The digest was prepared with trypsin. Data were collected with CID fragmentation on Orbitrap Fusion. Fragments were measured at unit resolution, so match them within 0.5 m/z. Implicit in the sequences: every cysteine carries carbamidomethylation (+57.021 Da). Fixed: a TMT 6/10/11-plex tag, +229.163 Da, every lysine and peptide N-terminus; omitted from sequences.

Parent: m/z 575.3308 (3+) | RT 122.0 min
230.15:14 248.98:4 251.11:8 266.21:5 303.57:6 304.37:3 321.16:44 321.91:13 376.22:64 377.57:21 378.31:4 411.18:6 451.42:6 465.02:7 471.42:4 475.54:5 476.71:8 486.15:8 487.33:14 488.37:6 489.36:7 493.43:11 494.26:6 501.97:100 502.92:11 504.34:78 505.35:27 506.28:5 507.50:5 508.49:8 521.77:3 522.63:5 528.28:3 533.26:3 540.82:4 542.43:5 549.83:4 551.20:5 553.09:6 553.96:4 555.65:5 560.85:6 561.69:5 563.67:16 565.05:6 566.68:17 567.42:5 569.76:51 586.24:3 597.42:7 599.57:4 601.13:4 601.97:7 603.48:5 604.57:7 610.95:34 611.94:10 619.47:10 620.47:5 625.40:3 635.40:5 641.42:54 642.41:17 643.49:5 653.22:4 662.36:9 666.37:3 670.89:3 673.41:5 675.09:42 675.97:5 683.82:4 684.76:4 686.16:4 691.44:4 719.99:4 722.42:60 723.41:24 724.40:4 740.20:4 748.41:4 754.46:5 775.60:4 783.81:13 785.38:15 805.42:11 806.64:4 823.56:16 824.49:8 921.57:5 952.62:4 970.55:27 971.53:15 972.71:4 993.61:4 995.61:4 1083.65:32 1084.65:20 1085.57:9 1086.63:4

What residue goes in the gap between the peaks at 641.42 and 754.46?
The gap amounts to 113.04; the matching residue is leucine or isoleucine (L/I) at residue mass 113.08.

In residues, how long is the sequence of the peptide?
Residue count: 10.

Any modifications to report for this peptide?
None to report.

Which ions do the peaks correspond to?
y(1): 376.22
y(2): 504.34
y(3): 641.42
y(3)(2+): 321.16
y(4): 754.46
y(6)(2+): 501.97
b(4): 722.42
b(5): 823.56
b(6): 970.55
b(7): 1083.65
b(8)(2+): 610.95
b(9)(2+): 675.09
y(2)-NH3: 487.33
b(5)-H2O: 805.42
y(2)-NH3+i: 488.37
y(2)+i: 505.35
y(3)+i: 642.41
b(4)+i: 723.41
b(5)+i: 824.49
b(6)+i: 971.53
b(7)+i: 1084.65

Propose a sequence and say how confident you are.
YTLDTFLHQK (confidence 99%)